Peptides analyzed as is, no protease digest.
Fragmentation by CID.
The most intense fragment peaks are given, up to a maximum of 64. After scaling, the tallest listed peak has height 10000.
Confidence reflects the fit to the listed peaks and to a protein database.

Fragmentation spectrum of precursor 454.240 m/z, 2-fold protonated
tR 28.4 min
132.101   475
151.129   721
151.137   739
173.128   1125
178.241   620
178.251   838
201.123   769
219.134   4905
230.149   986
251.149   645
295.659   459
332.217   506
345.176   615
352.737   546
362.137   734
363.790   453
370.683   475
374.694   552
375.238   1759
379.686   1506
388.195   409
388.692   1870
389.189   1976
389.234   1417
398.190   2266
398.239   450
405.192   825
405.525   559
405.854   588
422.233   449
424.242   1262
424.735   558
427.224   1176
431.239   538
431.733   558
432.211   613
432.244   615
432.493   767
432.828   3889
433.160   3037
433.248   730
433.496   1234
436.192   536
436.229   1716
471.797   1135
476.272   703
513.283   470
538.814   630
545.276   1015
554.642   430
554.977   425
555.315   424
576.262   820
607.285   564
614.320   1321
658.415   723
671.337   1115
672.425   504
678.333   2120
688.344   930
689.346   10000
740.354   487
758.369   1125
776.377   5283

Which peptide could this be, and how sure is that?
TKDSGSISL
How sure: 0.99
Competing matches: none found

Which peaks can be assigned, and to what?
132.101 (y1), 201.123 (y2-H2O), 219.134 (y2), 230.149 (b2), 332.217 (y3), 345.176 (b3), 379.686 (b8-H2O++), 388.692 (b8++), 432.211 (b4), 476.272 (y5), 576.262 (b6), 671.337 (b7-H2O), 678.333 (y7), 689.346 (b7), 758.369 (b8-H2O), 776.377 (b8)

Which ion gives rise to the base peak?
The annotation at m/z 689.346 is b7, which stands for the first 7 residues (TKDSGSI), charge 1+.

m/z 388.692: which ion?
The identity of the m/z 388.692 peak is b8++: the first 8 residues (TKDSGSIS), charge 2+.

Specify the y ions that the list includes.
y1, y2, y3, y5 and y7.